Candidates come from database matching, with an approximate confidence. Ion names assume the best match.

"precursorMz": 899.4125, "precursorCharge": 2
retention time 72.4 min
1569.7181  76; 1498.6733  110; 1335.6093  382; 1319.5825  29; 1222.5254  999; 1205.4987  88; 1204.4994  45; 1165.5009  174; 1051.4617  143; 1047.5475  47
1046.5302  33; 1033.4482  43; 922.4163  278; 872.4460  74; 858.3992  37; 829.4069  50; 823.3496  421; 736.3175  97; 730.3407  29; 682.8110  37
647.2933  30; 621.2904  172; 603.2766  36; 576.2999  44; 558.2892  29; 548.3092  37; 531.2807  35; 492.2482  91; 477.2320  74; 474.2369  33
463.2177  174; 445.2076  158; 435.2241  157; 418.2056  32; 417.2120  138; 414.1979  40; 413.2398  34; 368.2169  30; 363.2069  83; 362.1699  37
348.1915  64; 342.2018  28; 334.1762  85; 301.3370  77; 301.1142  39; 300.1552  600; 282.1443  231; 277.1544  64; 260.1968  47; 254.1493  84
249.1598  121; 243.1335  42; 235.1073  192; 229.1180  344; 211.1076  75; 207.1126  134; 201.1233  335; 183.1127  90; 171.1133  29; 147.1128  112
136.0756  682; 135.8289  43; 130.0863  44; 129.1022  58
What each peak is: 147.11: y(1) | 260.20: y(2) | 363.21: y(3) | 492.25: y(4) | 621.29: y(5) | 736.32: y(6) | 823.35: y(7) | 922.42: y(8) | 1051.46: y(9) | 1165.50: y(10) | 1222.53: y(11) | 1335.61: y(12) | 1498.67: y(13) | 1569.72: y(14) | 229.12: b(2) | 300.16: b(3) | 463.22: b(4) | 576.30: b(5) | 129.10: y(1)-H2O | 130.09: y(1)-NH3 | 474.24: y(4)-H2O | 603.28: y(5)-H2O | 1033.45: y(9)-H2O | 1205.50: y(11)-NH3 | 211.11: b(2)-H2O | 282.14: b(3)-H2O | 445.21: b(4)-H2O | 558.29: b(5)-H2O | 730.34: b(7)-NH3 | 858.40: b(8)-H2O | 201.12: a(2) | 435.22: a(4) | 548.31: a(5) | 171.11: VA internal | 207.11: AY-CO internal | 235.11: AY internal | 249.16: YL-CO internal | 277.15: YL internal | 301.11: GNE internal | 334.18: VAY internal | 348.19: AYL internal | 414.20: LGNE internal | 136.08: immonium Y
Candidate: EVAYLGNEVSDEECLK
Match probability: 99%
Formula: C76H120N18O30S
Error: -1.9 ppm
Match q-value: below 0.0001
Residues the ladder does not order: E1-V2

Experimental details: Taxon: Mus musculus. Protease for the digest: trypsin. Tandem mass spectra were obtained on Q Exactive HF by means of HCD fragmentation.